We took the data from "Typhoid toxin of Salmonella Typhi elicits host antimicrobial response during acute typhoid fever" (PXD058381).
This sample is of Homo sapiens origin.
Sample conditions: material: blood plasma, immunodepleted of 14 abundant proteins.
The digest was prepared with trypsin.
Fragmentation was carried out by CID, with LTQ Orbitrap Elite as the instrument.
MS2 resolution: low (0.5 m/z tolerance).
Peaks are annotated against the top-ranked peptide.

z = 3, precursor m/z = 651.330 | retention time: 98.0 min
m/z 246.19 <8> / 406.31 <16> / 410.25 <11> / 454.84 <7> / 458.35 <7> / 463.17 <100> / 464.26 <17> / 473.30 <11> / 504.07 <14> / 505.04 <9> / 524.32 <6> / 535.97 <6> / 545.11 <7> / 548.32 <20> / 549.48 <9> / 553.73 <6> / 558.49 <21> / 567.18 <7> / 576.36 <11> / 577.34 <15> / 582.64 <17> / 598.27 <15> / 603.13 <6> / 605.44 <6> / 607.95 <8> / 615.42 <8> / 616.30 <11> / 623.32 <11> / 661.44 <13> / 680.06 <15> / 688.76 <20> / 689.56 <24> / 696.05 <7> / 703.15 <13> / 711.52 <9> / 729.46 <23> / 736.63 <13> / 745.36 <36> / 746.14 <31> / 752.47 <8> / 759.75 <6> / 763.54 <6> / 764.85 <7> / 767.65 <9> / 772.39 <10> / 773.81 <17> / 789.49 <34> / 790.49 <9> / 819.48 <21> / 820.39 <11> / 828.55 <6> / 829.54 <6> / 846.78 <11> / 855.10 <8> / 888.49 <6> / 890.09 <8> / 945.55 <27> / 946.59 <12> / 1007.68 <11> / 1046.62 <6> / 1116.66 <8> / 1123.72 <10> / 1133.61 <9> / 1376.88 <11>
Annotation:
- y4, 463.17
- y4 iso1, 464.26
- b9 2+, 473.30
- y5, 576.36
- y6-H2O, 615.42
- y6-NH3, 616.30
- b13-H2O 2+, 680.06
- y13 2+, 689.56
- y7-NH3, 729.46
- b14-H2O 2+, 736.63
- b14 2+, 745.36
- y15 2+, 789.49
- b9, 945.55
- b9 iso1, 946.59
- y9, 1007.68
- b10, 1046.62
- b13, 1376.88
Candidate: TC(cam)LSLLSLGTC(cam)LGLAC(cam)GR (confident, 99%)
Mods: carbamidomethylation on C2, carbamidomethylation on C11 and carbamidomethylation on C16
Calculated mass: 1950.9689 Da
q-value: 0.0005
Protein match: Isoform 3 of Inhibitor of nuclear factor kappa-B kinase-interacting protein (IKBIP, Q70UQ0-3)
Taxon: Homo sapiens
Precursor neutral mass: 1950.968 Da
Order not shown by the fragments: T1-L3, S4-L5, L6-G9, C11-G13, A15-R18